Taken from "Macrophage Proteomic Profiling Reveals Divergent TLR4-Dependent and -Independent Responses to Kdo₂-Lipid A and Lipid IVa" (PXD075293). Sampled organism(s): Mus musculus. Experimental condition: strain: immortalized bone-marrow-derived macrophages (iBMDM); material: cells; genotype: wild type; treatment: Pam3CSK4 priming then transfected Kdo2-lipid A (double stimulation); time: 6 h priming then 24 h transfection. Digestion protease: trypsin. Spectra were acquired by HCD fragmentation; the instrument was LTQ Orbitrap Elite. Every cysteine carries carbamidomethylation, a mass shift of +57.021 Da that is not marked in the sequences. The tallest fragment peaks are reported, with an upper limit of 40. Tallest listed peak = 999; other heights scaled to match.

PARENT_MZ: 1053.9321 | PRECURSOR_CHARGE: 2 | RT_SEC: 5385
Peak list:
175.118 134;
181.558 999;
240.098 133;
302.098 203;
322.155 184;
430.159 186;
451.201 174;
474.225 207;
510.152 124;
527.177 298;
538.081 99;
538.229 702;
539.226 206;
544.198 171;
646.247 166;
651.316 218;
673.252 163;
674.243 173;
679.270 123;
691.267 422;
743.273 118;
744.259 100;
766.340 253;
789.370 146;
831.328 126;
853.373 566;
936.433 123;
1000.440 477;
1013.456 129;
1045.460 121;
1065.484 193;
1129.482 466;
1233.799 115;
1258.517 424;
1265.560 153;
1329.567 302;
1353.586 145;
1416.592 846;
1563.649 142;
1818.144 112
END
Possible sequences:
  DGEQNFSAEEFSDISEM(ox)R [0.99]
Formula: C86H127N23O37S
Calculated monoisotopic mass: 2105.8484 Da
Mass error: +0.6 ppm
Explained intensity: 70%
Cleavages seen: 15 of 17
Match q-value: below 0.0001
Protein: Nck-associated protein 1-like (Nckap1l, Q8K1X4)
Protein positions: 821-838
Organism: Mus musculus
Neutral mass: 2105.850 Da
Residues whose order the peaks leave open: D1-E3
Peak identities: 175.118 y1, 302.098 b3, 322.155 y2, 430.159 b4, 451.201 y3, 527.177 b5-NH3, 538.229 y4, 544.198 b5, 651.316 y5, 673.252 b6-H2O, 674.243 b6-NH3, 691.267 b6, 766.340 y6, 789.370 y7-CH4SO, 831.328 b8-H2O, 853.373 y7, 1000.440 y8, 1065.484 y9-CH4SO, 1129.482 y9, 1258.517 y10, 1265.560 y11-CH4SO, 1329.567 y11, 1416.592 y12, 1563.649 y13